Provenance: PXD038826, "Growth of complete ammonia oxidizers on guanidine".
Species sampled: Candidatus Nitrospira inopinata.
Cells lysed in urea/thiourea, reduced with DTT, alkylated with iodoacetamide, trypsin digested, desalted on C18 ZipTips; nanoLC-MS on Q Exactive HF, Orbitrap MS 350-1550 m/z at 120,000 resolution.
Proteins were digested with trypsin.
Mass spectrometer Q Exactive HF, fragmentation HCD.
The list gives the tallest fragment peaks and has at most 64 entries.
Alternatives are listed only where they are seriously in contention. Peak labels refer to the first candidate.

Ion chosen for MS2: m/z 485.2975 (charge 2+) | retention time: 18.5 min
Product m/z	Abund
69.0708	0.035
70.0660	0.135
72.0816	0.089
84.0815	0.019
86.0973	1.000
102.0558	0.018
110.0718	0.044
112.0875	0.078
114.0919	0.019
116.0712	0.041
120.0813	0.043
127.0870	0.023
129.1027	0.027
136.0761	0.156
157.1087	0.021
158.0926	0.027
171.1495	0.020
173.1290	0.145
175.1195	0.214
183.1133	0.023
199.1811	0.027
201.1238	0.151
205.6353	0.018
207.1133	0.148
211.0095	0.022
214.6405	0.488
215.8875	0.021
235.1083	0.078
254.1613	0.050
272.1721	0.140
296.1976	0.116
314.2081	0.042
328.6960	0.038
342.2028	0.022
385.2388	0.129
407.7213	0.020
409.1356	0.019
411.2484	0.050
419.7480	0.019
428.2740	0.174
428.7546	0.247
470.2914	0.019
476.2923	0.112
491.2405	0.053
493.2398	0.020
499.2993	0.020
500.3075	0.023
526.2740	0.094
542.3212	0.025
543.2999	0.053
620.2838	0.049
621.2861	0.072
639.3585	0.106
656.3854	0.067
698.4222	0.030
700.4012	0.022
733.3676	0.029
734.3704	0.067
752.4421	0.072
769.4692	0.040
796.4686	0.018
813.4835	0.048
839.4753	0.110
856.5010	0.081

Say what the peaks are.
175.1195 (y1+ +R) | 272.1721 (y2+ +P) | 428.2740 (y3+ +R) | 543.2999 (y4+ +D) | 656.3854 (y5+ +I) | 328.6960 (y5++) | 769.4692 (y6+ +L) | 385.2388 (y6++) | 856.5010 (y7+ +S) | 428.7546 (y7++) | 201.1238 (b2+ +IS) | 314.2081 (b3+ +L) | 542.3212 (b5+ +ID) | 698.4222 (b6+ +R) | 157.1087 (y1-H2O+) | 158.0926 (y1-NH3+) | 254.1613 (y2-H2O+) | 411.2484 (y3-NH3+) | 526.2740 (y4-NH3+) | 639.3585 (y5-NH3+) | 752.4421 (y6-NH3+) | 839.4753 (y7-NH3+) | 419.7480 (y7-H2O++) | 183.1133 (b2-H2O+) | 296.1976 (b3-H2O+) | 173.1290 (a2+) | 476.2923 (parent-H2O++) | 342.2028 (LID internal) | 70.0660 (P immonium) | 86.0973 (L/I immonium) | 112.0875 (R-NH3 immonium)

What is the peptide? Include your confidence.
ISLIDRPR, 0.99